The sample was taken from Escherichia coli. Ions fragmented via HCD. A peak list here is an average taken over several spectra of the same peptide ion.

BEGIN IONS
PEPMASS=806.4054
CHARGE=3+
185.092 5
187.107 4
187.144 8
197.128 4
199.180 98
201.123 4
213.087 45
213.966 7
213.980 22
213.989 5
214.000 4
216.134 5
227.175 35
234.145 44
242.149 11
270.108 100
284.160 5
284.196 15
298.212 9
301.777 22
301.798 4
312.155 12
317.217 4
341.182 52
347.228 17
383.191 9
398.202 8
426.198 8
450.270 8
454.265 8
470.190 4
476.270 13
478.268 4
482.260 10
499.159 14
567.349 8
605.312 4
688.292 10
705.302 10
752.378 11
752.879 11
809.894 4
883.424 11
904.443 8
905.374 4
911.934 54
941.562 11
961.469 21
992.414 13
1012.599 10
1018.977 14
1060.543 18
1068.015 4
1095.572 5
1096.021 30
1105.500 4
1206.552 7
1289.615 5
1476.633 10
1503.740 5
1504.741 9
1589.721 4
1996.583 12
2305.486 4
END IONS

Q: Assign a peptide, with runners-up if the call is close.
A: LLGPDVGFDSI[Methyl]NDRPMAEELSK (near certain, 99%)

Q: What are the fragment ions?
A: 185.092 (internal PD-CO) | 199.180 (a2) | 201.123 (internal LS) | 213.087 (internal PD) | 216.134 (y2-H2O) | 227.175 (b2) | 234.145 (y2) | 242.149 (internal I[Methyl]N) | 270.108 (internal GPD) | 284.196 (b3) | 312.155 (internal PDV) | 347.228 (y3) | 383.191 (internal LGPD) | 476.270 (y4) | 478.268 (b5-H2O) | 605.312 (y5) | 752.378 (y13++) | 752.879 (y13++ isotope) | 809.894 (y14++) | 883.424 (y15++) | 904.443 (y8) | 911.934 (y16++) | 961.469 (y17++) | 1018.977 (y18++) | 1060.543 (y9) | 1096.021 (y20++) | 1289.615 (y11) | 1503.740 (y13)

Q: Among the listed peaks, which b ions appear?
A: b2 and b3.

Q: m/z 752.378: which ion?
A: You are looking at y13++ at m/z 752.378, which corresponds to the last 13 residues (SINDRPMAEELSK), charge 2+.